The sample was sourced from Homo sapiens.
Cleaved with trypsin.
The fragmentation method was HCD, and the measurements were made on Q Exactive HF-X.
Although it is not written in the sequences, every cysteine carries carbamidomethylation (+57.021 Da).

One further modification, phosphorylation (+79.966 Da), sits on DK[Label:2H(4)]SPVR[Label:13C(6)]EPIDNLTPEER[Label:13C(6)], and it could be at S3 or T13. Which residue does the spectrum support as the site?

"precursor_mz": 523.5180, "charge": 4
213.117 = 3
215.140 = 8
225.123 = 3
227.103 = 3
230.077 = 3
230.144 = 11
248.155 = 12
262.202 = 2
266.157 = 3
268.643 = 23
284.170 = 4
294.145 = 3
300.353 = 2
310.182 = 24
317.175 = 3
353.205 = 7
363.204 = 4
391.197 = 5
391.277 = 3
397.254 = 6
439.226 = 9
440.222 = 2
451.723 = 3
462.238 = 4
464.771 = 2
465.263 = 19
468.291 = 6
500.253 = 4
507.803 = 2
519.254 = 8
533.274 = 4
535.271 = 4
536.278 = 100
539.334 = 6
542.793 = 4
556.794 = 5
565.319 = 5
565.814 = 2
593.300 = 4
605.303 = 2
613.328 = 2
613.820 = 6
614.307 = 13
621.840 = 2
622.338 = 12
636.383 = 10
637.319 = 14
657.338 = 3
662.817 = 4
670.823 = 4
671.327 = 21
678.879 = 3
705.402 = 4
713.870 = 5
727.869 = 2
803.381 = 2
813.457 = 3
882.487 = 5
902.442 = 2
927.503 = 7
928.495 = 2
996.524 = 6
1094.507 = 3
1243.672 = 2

Result: site S3, DK[Label:2H(4)]S[Phospho]PVR[Label:13C(6)]EPIDNLTPEER[Label:13C(6)]. The ions b9²⁺ at 556.794, b10²⁺ at 614.307 and b11²⁺ at 671.327 fit S3 and not T13.

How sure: 99%
Annotated peaks: 310.182 = y2, 439.226 = y3, 536.278 = y4, 268.643 = y4²⁺, 248.155 = b2, 902.442 = b7, 451.723 = b7²⁺, 500.253 = b8²⁺, 556.794 = b9²⁺, 614.307 = b10²⁺, 671.327 = b11²⁺, 727.869 = b12²⁺, 230.144 = b2-H2O, 317.175 = b3-H3PO4, 507.803 = b9-H3PO4²⁺, 565.319 = b10-H3PO4²⁺, 605.303 = b10-H2O²⁺, 1243.672 = b11-H3PO4, 622.338 = b11-H3PO4²⁺, 662.817 = b11-NH3²⁺, 678.879 = b12-H3PO4²⁺, 215.140 = internal-LT, 227.103 = internal-EP, 230.077 = internal-DN